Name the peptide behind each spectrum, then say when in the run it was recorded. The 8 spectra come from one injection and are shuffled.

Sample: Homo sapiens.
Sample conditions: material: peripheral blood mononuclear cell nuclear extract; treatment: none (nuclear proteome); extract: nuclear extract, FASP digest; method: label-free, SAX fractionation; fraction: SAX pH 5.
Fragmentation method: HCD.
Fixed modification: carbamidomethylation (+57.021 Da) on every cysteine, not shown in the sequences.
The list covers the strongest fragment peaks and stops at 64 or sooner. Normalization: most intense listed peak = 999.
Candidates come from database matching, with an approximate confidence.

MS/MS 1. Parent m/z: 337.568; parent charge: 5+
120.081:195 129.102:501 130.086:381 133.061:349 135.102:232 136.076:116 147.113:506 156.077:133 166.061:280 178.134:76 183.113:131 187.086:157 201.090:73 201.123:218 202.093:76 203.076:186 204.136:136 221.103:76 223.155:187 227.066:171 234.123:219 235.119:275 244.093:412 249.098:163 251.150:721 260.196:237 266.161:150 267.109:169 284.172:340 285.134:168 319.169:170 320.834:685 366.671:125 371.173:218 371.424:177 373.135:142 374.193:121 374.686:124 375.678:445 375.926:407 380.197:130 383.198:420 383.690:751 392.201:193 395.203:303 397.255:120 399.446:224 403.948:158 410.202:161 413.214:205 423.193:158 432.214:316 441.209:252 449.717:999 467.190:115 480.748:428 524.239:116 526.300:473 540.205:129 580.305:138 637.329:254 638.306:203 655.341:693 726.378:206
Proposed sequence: ALHSGEEPHAEEHLK
Certainty: 99%
Other candidates: none found
Interpreted peaks:
- y1, 147.11
- y2, 260.20
- y3, 397.26
- y4, 526.30
- y5, 655.34
- y6, 726.38
- y8++, 480.75
- y8+++, 320.83
- y11++, 638.31
- y1-H2O, 129.10
- y1-NH3, 130.09
- y5-H2O, 637.33
- y5-H2O++, 319.17
- int. LHSG, 395.20
- int. HAEE, 467.19
Elution time: 13.0 minutes

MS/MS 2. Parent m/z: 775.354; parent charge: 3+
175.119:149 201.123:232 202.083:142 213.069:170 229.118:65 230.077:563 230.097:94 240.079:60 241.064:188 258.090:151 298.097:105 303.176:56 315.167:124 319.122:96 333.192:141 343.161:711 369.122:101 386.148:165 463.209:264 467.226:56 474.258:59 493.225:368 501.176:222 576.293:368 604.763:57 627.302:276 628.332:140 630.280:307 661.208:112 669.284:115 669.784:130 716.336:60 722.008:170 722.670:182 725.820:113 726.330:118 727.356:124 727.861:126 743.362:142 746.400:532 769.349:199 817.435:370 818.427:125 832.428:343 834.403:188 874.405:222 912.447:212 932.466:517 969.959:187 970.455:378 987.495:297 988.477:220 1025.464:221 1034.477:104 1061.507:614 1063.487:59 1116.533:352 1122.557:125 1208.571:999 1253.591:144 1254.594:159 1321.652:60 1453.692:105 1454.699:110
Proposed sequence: CPQDCPISLHELMIHCWK
Certainty: 99%
Other candidates: none found
Interpreted peaks:
- y2, 333.19
- y3, 493.23
- y4, 630.28
- y5, 743.36
- y6, 874.41
- y7, 987.50
- y8, 1116.53
- y9, 1253.59
- y9++, 627.30
- y11, 1453.69
- y11++, 727.36
- y13++, 832.43
- y14++, 912.45
- y15++, 969.96
- y17+++, 722.01
- b2, 258.09
- b3, 386.15
- b4, 501.18
- b5, 661.21
- b10++, 604.76
- b11++, 669.28
- b12++, 725.82
- y5-NH3, 726.33
- y7-NH3, 970.46
- y16-NH3++, 1025.46
- b2-H2O, 240.08
- b3-NH3, 369.12
- a2, 230.10
- precursor-H2O+++, 769.35
- int. SLHE, 467.23
- b11++ M+1, 669.78
- y11++ M+1, 727.86
- y9 M+1, 1254.59
- y11 M+1, 1454.70
Likely also present: NDIFEDAGILCQR [z=2] - y1 175.12, b2 230.08, y2 303.18, b3 343.16, y3 463.21, y4 576.29, y6 746.40, y7 817.44, y8 932.47, y9 1061.51, y10 1208.57, y11 1321.65
Elution time: 167.7 minutes

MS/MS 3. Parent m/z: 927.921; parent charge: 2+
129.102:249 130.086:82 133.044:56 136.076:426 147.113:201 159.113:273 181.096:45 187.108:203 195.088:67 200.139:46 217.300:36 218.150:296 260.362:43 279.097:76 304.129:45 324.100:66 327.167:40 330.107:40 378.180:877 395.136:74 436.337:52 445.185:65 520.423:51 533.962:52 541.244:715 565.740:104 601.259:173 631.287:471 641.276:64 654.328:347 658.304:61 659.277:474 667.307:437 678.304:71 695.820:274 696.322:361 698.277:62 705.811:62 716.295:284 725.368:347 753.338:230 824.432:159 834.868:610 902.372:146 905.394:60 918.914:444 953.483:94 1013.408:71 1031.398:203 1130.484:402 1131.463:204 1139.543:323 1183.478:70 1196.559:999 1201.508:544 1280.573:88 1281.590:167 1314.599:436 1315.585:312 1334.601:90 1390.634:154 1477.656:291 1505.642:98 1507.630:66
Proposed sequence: SVYDGHGGEEVALYCAK
Certainty: 99%
Other candidates: none found
Interpreted peaks:
- y1, 147.11
- y2, 218.15
- y3, 378.18
- y4, 541.24
- y5, 654.33
- y6, 725.37
- y7, 824.43
- y8, 953.48
- y10, 1139.54
- y11, 1196.56
- y12++, 667.31
- y13, 1390.63
- y13++, 695.82
- y14++, 753.34
- y15++, 834.87
- b2, 187.11
- b6, 659.28
- b7, 716.30
- b9, 902.37
- b10, 1031.40
- b11, 1130.48
- b11++, 565.74
- b12, 1201.51
- b12++, 601.26
- b13, 1314.60
- b14, 1477.66
- y1-H2O, 129.10
- y1-NH3, 130.09
- y2-H2O, 200.14
- y12-H2O++, 658.30
- a2, 159.11
- a6, 631.29
- precursor-H2O++, 918.91
- int. GH, 195.09
- int. YD, 279.10
- int. YC, 324.10
- int. YCA, 395.14
- immonium C(cam), 133.04
- immonium Y, 136.08
- y13++ M+1, 696.32
Elution time: 78.0 minutes

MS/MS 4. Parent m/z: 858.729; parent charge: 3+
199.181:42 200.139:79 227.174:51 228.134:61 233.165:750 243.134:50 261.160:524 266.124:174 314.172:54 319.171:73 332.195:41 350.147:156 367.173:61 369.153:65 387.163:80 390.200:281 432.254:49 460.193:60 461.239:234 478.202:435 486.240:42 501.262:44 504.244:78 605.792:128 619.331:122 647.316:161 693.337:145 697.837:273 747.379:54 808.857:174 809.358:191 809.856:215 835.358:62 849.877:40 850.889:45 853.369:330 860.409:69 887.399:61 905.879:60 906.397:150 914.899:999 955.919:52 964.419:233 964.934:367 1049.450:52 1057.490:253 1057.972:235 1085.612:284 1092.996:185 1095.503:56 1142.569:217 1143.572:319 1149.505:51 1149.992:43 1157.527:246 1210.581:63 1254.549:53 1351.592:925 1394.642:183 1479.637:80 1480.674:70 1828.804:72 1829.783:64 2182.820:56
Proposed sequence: FLEAWVPDHQPCQICTCLSGR
Certainty: 99%
Other candidates: none found
Interpreted peaks:
- y3, 319.17
- y4, 432.25
- y6, 693.34
- y7, 853.37
- y10, 1254.55
- y11, 1351.59
- y12, 1479.64
- y13++, 808.86
- y15, 1828.80
- y15++, 914.90
- y16++, 964.42
- y17++, 1057.49
- y18++, 1093.00
- y19++, 1157.53
- b2, 261.16
- b3, 390.20
- b4, 461.24
- b5, 647.32
- b12, 1480.67
- y7-H2O, 835.36
- y15-H2O++, 905.88
- y15-NH3++, 906.40
- y16-NH3++, 955.92
- a2, 233.17
- int. LE, 243.13
- int. HQ, 266.12
- int. LEA, 314.17
- int. PDH, 350.15
- int. EAW-H2O, 369.15
- int. EAW, 387.16
- int. PDHQ, 478.20
- y13++ M+1, 809.36
- y13++ M+2, 809.86
Elution time: 175.4 minutes

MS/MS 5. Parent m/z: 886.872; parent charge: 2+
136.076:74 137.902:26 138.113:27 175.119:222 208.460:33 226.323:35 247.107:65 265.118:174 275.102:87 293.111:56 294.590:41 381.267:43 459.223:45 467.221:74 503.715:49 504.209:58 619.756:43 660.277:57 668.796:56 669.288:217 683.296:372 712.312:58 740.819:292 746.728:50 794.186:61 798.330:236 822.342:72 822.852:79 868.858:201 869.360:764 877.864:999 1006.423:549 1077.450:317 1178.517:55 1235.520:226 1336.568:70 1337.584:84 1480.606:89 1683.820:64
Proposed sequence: EYGSTGTAHADSEYER
Certainty: 99%
Other candidates: none found
Interpreted peaks:
- y1, 175.12
- y3, 467.22
- y5, 683.30
- y6, 798.33
- y7, 869.36
- y8, 1006.42
- y8++, 503.72
- y9, 1077.45
- y10, 1178.52
- y11, 1235.52
- y12, 1336.57
- y12++, 668.80
- y13++, 712.31
- y14, 1480.61
- y14++, 740.82
- y15++, 822.34
- b2, 293.11
- y12-NH3++, 660.28
- b2-H2O, 275.10
- a2, 265.12
- precursor-H2O++, 877.86
- immonium Y, 136.08
Elution time: 19.2 minutes

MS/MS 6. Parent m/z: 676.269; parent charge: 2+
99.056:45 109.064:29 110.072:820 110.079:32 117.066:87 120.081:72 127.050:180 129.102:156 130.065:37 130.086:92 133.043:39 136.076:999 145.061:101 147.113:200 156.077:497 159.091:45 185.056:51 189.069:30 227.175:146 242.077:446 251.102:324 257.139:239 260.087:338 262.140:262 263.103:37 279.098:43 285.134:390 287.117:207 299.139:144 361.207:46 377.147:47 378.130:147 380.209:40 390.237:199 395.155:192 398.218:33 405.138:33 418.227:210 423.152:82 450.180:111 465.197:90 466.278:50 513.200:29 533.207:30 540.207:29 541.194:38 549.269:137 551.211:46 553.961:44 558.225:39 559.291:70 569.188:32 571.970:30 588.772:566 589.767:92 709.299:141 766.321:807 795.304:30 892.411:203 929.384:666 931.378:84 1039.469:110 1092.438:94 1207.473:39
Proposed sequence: GSDYYGCMGVDK
Certainty: 99%
Other candidates: none found
Interpreted peaks:
- y1, 147.11
- y2, 262.14
- y3, 361.21
- y4, 418.23
- y5, 549.27
- y6, 709.30
- y7, 766.32
- y8, 929.38
- y8++, 465.20
- y9, 1092.44
- y10, 1207.47
- b2, 145.06
- b3, 260.09
- b4, 423.15
- y1-H2O, 129.10
- y1-NH3, 130.09
- b2-H2O, 127.05
- b3-H2O, 242.08
- b4-H2O, 405.14
- a2, 117.07
- a4, 395.16
- int. MG, 189.07
- int. DY-CO, 251.10
- int. DY, 279.10
- immonium C(cam), 133.04
- immonium Y, 136.08
Elution time: 53.4 minutes

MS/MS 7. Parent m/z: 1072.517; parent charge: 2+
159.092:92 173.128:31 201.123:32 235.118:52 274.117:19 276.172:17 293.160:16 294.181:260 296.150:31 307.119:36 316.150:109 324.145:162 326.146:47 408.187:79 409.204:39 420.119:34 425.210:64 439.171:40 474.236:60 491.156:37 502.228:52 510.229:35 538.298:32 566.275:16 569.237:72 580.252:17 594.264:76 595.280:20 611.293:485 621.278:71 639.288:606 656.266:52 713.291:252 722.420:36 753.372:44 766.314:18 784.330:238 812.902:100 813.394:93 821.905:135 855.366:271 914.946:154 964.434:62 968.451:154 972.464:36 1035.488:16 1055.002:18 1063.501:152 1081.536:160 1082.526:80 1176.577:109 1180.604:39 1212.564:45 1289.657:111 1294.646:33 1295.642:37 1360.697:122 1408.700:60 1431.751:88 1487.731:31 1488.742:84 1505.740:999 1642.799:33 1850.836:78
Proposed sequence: SLDWHPNNVLLAAGSCDFK
Certainty: 99%
Other candidates: none found
Interpreted peaks:
- y2, 294.18
- y3, 409.20
- y4, 569.24
- y5, 656.27
- y6, 713.29
- y7, 784.33
- y8, 855.37
- y9, 968.45
- y10, 1081.54
- y11, 1180.60
- y12, 1294.65
- y13, 1408.70
- y14, 1505.74
- y14++, 753.37
- y15, 1642.80
- y15++, 821.91
- y16++, 914.95
- y17++, 972.46
- b2, 201.12
- b3, 316.15
- b4, 502.23
- b5, 639.29
- b8, 964.43
- b9, 1063.50
- b10, 1176.58
- b11, 1289.66
- b12, 1360.70
- b13, 1431.75
- b14, 1488.74
- b17, 1850.84
- y2-H2O, 276.17
- y7-H2O, 766.31
- y14-H2O, 1487.73
- y15-H2O++, 812.90
- y15-NH3++, 813.39
- b5-H2O, 621.28
- a2, 173.13
- a4, 474.24
- a5, 611.29
- int. HP, 235.12
- int. WH-CO, 296.15
- int. WH, 324.15
- int. PNN, 326.15
- int. GSCD, 420.12
- int. DWH, 439.17
- int. PNNVL, 538.30
- immonium W, 159.09
- y12 M+1, 1295.64
Elution time: 182.4 minutes

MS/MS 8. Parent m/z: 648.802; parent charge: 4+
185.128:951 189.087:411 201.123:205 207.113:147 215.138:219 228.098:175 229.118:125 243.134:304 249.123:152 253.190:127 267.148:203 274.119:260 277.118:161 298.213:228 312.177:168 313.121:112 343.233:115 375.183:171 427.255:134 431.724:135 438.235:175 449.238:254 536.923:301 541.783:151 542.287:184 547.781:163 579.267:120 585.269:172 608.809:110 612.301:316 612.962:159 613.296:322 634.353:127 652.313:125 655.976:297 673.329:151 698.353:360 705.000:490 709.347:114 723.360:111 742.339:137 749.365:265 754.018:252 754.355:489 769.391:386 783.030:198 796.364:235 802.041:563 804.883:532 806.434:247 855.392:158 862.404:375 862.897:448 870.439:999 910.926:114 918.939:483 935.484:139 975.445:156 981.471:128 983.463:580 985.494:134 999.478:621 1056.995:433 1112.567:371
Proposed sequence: STGSFFELDGRPFCELHYHHR
Certainty: 99%
Other candidates: none found
Interpreted peaks:
- y2, 312.18
- y3, 449.24
- y4, 612.30
- y5, 749.37
- y5++, 375.18
- y6++, 431.72
- y12++, 804.88
- y12+++, 536.92
- y13++, 862.40
- y14++, 918.94
- y14+++, 612.96
- y15++, 983.46
- y15+++, 655.98
- y16++, 1057.00
- y16+++, 705.00
- y17+++, 754.02
- y18+++, 783.03
- y19+++, 802.04
- b2, 189.09
- y12-NH3++, 796.36
- b3-H2O, 228.10
- y14+++ M+1, 613.30
- y17+++ M+1, 754.36
Elution time: 133.9 minutes